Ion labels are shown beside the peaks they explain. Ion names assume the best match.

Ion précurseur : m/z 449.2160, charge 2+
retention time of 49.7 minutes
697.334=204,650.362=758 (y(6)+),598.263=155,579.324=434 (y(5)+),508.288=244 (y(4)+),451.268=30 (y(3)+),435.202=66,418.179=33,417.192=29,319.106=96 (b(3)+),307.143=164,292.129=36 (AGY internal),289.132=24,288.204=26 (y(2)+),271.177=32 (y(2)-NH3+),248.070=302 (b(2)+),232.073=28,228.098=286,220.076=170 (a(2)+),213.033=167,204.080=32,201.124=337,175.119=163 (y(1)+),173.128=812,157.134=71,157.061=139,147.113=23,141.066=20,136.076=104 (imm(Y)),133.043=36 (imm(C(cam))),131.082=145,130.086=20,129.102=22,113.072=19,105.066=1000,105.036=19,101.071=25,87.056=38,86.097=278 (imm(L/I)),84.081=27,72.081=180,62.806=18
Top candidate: SC[Carbamidomethyl]AAGYIR
Chance of being right: 0.99
Calculated monoisotopic mass: 896.4174 Da
Precursor error: +0.0 ppm
Explained intensity: 40%
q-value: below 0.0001
Stretches of unproven order: S1-C2

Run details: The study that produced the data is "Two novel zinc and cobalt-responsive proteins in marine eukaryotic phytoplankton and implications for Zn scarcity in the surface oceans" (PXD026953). Sample conditions: organism: Thalassiosira pseudonana; strain: CCMP1335; material: whole cells; treatment: zinc added (no cobalt); time: log phase; medium: EDTA-buffered trace metal seawater medium. The protein sample was treated with trypsin for digestion. Acquisition instrument: Q Exactive.